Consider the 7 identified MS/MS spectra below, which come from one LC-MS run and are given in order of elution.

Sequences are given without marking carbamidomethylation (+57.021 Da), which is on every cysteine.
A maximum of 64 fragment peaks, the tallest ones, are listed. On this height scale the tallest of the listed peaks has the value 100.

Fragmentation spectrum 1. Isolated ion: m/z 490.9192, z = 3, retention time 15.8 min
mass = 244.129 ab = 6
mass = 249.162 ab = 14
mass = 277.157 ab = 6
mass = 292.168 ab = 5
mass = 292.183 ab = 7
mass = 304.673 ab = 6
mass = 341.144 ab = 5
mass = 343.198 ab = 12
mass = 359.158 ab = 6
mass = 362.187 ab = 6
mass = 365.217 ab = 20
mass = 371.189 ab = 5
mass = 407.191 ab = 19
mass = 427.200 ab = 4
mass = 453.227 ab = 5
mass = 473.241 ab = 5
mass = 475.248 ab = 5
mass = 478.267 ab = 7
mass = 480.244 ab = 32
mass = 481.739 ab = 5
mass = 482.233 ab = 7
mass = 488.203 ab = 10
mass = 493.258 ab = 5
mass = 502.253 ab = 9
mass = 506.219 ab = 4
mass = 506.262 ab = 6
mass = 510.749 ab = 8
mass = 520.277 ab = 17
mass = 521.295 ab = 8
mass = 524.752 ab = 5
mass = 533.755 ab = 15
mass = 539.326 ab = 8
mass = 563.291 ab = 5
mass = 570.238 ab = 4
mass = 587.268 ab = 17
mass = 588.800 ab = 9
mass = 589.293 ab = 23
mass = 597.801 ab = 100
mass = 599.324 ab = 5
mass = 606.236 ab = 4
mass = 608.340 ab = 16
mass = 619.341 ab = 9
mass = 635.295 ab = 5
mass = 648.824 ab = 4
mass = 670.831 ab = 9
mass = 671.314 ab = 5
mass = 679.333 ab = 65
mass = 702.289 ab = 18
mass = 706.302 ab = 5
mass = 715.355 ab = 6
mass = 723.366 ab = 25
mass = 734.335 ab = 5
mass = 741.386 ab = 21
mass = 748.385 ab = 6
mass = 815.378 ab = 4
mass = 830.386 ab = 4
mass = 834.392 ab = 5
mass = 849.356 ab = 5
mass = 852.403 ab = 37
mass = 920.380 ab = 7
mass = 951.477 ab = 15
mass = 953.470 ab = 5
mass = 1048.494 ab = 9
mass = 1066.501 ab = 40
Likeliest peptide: LYKDVEDKDFAK
Confidence: very high
Other candidates: none
Mods: none
Matched peaks: 365.22 -> y_3, 480.24 -> y_4, 608.34 -> y_5, 304.67 -> y_5++, 723.37 -> y_6, 362.19 -> y_6++, 852.40 -> y_7, 951.48 -> y_8, 1066.50 -> y_9, 533.76 -> y_9++, 597.80 -> y_10++, 679.33 -> y_11++, 453.23 -> y_11+++, 277.16 -> b_2, 520.28 -> b_4, 619.34 -> b_5, 748.39 -> b_6, 834.39 -> y_7-H2O, 1048.49 -> y_9-H2O, 524.75 -> y_9-H2O++, 588.80 -> y_10-H2O++, 589.29 -> y_10-NH3++, 249.16 -> a_2, 244.13 -> int(KD), 343.20 -> int(KDV), 359.16 -> int(DKD), 407.19 -> int(YKD), 506.26 -> int(YKDV)

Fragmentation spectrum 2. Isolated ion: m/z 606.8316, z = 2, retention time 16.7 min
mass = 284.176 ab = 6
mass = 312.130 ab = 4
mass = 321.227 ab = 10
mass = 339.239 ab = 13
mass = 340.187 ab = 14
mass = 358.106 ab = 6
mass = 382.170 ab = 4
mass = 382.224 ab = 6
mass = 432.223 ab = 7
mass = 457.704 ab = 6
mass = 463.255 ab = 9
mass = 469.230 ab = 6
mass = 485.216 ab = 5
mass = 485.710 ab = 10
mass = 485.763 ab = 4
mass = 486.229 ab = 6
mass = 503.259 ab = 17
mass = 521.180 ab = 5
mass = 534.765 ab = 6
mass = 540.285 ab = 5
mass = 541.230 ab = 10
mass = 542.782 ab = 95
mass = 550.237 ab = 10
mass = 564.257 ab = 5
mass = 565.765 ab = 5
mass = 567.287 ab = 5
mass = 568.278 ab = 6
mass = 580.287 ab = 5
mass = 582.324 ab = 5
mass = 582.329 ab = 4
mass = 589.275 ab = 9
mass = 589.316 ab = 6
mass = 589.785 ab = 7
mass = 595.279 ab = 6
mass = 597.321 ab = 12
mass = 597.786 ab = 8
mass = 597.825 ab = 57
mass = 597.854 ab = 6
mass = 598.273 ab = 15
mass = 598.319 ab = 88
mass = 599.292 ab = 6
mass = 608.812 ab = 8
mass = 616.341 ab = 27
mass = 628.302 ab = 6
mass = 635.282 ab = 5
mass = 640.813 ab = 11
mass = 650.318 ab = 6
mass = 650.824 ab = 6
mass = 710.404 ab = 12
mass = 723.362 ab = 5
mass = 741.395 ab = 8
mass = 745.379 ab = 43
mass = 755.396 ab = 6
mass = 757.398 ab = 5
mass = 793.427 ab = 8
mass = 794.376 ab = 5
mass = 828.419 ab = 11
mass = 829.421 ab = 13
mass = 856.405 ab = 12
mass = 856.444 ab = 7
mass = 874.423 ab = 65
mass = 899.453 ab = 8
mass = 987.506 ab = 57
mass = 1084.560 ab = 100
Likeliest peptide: KPLEELAQER
Confidence: very high
Other candidates: none
Mods: none
Matched peaks: 432.22 -> y_3, 503.26 -> y_4, 616.34 -> y_5, 745.38 -> y_6, 874.42 -> y_7, 987.51 -> y_8, 1084.56 -> y_9, 542.78 -> y_9++, 339.24 -> b_3, 597.32 -> b_5, 710.40 -> b_6, 486.23 -> y_4-NH3, 856.41 -> y_7-H2O, 321.23 -> b_3-H2O, 580.29 -> b_5-NH3, 382.22 -> b_7-H2O++, 597.83 -> p-H2O++, 598.32 -> p-NH3++, 340.19 -> int(PLE), 469.23 -> int(PLEE)

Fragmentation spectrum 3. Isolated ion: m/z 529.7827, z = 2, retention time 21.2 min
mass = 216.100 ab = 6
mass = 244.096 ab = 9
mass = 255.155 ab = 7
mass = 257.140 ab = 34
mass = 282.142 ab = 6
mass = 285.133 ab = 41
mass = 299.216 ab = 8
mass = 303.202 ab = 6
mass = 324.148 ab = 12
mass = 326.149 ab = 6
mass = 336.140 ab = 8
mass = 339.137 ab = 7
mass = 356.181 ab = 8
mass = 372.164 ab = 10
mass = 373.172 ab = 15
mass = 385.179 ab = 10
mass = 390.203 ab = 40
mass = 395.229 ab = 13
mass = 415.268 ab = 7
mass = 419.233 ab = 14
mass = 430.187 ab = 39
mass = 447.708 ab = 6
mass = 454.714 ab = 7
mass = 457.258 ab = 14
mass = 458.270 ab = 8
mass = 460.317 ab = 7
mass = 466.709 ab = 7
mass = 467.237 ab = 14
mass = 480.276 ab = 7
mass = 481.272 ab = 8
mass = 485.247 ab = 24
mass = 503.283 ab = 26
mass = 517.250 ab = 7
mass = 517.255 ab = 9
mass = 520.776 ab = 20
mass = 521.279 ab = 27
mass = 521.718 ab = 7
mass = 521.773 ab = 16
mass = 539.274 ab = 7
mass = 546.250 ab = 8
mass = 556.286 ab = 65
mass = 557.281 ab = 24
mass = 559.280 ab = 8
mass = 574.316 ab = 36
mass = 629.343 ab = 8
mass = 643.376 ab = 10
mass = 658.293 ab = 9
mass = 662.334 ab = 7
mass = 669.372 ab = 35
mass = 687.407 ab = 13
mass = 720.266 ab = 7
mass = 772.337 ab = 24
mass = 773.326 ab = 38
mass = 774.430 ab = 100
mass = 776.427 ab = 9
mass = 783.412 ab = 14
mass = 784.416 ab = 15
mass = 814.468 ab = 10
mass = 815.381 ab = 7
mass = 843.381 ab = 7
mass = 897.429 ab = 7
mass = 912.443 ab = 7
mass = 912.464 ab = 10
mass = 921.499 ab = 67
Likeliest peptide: HFSIAINEK
Confidence: very high
Other candidates: none
Mods: none
Matched peaks: 390.20 -> y_3, 503.28 -> y_4, 574.32 -> y_5, 687.41 -> y_6, 774.43 -> y_7, 921.50 -> y_8, 285.13 -> b_2, 372.16 -> b_3, 485.25 -> b_4, 556.29 -> b_5, 669.37 -> b_6, 783.41 -> b_7, 912.46 -> b_8, 373.17 -> y_3-NH3, 467.24 -> b_4-H2O, 257.14 -> a_2, 520.78 -> p-H2O++, 521.28 -> p-NH3++

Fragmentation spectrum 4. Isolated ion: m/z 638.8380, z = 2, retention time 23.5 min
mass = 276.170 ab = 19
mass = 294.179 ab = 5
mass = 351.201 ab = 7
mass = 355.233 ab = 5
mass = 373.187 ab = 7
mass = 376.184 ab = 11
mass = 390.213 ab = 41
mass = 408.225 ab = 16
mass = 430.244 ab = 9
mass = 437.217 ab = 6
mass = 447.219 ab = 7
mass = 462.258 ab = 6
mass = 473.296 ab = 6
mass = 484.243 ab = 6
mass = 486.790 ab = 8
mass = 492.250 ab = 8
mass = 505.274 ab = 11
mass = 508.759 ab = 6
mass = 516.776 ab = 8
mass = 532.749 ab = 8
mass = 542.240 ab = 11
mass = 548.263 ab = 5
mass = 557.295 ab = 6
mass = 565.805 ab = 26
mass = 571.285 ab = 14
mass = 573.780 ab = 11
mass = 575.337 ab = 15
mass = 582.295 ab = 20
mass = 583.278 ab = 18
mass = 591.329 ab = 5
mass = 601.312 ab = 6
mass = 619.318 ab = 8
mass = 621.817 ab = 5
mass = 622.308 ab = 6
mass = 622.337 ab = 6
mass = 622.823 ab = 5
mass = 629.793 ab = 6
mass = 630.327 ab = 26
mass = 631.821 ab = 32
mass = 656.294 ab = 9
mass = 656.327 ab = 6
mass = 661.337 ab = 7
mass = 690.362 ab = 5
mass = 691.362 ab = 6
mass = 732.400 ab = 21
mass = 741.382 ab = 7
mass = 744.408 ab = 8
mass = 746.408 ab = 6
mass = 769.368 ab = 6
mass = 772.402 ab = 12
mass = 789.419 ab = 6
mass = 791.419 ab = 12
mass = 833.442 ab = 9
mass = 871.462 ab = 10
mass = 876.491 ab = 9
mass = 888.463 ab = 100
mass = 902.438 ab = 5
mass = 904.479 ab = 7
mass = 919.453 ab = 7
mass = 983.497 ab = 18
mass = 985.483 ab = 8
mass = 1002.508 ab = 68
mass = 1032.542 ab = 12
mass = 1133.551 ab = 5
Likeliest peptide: LMLEREPNFK
Confidence: very high
Other candidates: none
Mods: none
Matched peaks: 294.18 -> y_2, 408.23 -> y_3, 505.27 -> y_4, 919.45 -> y_7, 1032.54 -> y_8, 516.78 -> y_8++, 582.30 -> y_9++, 772.40 -> b_6, 983.50 -> b_8, 492.25 -> b_8++, 276.17 -> y_2-H2O, 390.21 -> y_3-H2O, 902.44 -> y_7-NH3, 573.78 -> y_9-NH3++, 744.41 -> a_6, 630.33 -> p-NH3++

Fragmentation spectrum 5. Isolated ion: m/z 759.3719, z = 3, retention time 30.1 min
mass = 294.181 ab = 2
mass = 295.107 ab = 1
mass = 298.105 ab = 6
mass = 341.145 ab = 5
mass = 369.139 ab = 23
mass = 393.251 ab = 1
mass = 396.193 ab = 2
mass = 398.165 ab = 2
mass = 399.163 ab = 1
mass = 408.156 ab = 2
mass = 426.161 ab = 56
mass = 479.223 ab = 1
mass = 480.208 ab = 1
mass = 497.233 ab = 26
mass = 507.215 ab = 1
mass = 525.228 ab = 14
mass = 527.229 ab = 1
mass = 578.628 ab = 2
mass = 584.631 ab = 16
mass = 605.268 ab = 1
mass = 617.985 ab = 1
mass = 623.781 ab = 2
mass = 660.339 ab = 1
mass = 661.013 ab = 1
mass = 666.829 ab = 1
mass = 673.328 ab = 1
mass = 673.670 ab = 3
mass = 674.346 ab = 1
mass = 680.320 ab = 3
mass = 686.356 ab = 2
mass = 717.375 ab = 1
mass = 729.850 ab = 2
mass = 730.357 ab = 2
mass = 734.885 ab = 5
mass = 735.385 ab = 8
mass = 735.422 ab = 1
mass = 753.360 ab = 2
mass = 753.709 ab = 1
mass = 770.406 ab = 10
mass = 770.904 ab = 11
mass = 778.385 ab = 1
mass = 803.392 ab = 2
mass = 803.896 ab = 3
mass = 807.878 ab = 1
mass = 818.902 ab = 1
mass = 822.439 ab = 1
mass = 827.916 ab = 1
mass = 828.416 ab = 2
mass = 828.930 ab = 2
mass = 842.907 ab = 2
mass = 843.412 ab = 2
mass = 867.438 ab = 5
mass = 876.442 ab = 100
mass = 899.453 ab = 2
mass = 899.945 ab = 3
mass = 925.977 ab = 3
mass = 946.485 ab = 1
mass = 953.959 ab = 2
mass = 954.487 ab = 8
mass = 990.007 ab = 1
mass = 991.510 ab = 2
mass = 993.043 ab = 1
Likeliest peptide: (pyro)-QDAAGVPDAPSHFQHTAGLVFK
Confidence: high
Other candidates: none
Mods: cyclisation to pyroglutamate on the N-terminus
Matched peaks: 294.18 -> y_2, 393.25 -> y_3, 686.36 -> y_12++, 734.89 -> y_13++, 770.41 -> y_14++, 827.92 -> y_15++, 876.44 -> y_16++, 925.98 -> y_17++, 954.49 -> y_18++, 990.01 -> y_19++, 660.34 -> y_19+++, 298.11 -> b_3, 369.14 -> b_4, 426.16 -> b_5, 525.23 -> b_6, 867.44 -> y_16-H2O++, 507.22 -> b_6-H2O, 341.15 -> a_4, 398.17 -> a_5, 497.23 -> a_6, 605.27 -> int(PDAPSH), 735.39 -> y_13++ iso1, 770.90 -> y_14++ iso1, 828.42 -> y_15++ iso1

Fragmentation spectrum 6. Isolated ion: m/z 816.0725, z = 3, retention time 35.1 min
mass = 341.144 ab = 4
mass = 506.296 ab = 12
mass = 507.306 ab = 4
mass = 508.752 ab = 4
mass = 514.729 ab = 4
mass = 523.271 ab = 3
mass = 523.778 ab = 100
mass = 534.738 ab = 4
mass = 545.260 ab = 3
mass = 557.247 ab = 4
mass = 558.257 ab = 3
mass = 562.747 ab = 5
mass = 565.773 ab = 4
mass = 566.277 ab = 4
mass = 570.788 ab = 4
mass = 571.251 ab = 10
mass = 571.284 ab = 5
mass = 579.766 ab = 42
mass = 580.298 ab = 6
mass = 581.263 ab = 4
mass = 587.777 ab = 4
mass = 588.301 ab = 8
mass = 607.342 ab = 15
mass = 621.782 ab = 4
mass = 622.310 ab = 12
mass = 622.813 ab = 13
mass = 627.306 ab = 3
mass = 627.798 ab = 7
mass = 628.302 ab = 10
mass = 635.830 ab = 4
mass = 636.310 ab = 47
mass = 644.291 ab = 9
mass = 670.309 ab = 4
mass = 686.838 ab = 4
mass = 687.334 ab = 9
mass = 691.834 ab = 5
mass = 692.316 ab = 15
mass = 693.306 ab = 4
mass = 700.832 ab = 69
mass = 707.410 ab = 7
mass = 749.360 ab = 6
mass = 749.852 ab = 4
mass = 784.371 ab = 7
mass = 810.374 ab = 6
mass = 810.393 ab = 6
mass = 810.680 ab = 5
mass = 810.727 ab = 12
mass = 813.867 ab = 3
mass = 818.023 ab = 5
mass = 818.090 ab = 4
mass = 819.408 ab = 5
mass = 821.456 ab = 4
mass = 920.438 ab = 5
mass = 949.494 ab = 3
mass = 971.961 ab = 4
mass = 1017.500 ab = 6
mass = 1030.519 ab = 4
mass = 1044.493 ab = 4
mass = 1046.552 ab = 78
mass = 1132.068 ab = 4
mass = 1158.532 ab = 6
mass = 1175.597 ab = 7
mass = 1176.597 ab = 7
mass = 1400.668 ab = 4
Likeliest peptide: GQNISHFPYNIEPENVTPVYK
Confidence: very high
Other candidates: none
Mods: none
Matched peaks: 506.30 -> y_4, 607.34 -> y_5, 949.49 -> y_8, 1046.55 -> y_9, 523.78 -> y_9++, 1175.60 -> y_10, 588.30 -> y_10++, 1017.50 -> y_17++, 784.37 -> b_7, 1044.49 -> b_9, 1158.53 -> b_10, 579.77 -> b_10++, 636.31 -> b_11++, 1400.67 -> b_12, 700.83 -> b_12++, 749.36 -> b_13++, 813.87 -> b_14++, 920.44 -> b_16++, 635.83 -> y_11-H2O++, 571.25 -> b_10-NH3++, 627.31 -> b_11-H2O++, 627.80 -> b_11-NH3++, 691.83 -> b_12-H2O++, 692.32 -> b_12-NH3++, 810.39 -> p-NH3+++, 341.14 -> int(PEN), 628.30 -> b_11-NH3++ iso1, 810.73 -> p-NH3+++ iso1, 1176.60 -> y_10 iso1

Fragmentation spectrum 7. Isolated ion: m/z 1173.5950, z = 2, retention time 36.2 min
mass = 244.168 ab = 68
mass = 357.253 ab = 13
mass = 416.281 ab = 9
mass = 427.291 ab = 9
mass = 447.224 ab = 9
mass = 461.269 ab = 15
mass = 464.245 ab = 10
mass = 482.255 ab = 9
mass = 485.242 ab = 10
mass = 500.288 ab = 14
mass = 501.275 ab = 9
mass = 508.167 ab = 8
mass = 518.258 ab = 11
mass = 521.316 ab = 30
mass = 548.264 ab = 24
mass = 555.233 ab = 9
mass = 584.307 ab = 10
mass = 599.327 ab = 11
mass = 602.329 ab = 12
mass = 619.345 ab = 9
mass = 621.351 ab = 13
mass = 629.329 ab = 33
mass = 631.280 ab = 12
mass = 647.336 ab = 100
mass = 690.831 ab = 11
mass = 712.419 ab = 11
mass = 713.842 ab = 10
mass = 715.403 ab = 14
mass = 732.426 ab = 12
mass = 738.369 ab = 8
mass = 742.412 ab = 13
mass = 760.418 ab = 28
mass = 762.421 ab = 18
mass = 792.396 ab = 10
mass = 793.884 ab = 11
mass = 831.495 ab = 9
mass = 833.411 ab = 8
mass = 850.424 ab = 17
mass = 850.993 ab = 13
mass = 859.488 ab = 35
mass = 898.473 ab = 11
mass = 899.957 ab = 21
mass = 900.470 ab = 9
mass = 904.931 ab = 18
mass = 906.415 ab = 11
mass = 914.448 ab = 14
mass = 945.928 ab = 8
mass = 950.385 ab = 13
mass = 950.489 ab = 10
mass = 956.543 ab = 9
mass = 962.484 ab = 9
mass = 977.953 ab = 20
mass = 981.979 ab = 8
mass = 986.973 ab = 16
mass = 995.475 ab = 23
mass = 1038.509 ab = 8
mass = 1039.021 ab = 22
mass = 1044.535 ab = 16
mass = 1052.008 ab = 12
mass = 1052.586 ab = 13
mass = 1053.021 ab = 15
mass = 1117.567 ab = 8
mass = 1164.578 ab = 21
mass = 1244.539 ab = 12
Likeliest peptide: LFGETVIVGSSKDDNYTYIPK
Confidence: high
Other candidates: none
Mods: none
Matched peaks: 244.17 -> y_2, 357.25 -> y_3, 621.35 -> y_5, 898.47 -> y_7, 793.88 -> y_14++, 850.42 -> y_15++, 899.96 -> y_16++, 950.49 -> y_17++, 447.22 -> b_4, 548.26 -> b_5, 647.34 -> b_6, 760.42 -> b_7, 859.49 -> b_8, 995.48 -> b_18++, 1052.01 -> b_19++, 629.33 -> b_6-H2O, 742.41 -> b_7-H2O, 904.93 -> b_17-H2O++, 986.97 -> b_18-NH3++, 619.35 -> a_6, 732.43 -> a_7, 831.50 -> a_8, 1164.58 -> p-H2O++, 508.17 -> int(DDNY)

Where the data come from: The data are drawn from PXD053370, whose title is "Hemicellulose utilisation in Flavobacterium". Biological source: Flavobacterium sp. F52. Whole-cell proteomics of Flavobacterium strains grown on xyloglucan versus glucose as sole carbon source to identify the machinery for xyloglucan utilisation. Triplicate cultures were compared by label-free quantification, revealing an induced polysaccharide utilisation locus (XyGUL). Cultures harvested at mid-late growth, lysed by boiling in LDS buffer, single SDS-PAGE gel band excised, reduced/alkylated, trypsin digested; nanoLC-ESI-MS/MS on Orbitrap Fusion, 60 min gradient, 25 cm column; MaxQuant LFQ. Conditions of this sample: strain: DSM2064 (UW101); material: whole cells; medium: minimal A medium with xyloglucan. The proteins had been digested by trypsin. Mass spectrometer: Orbitrap Fusion.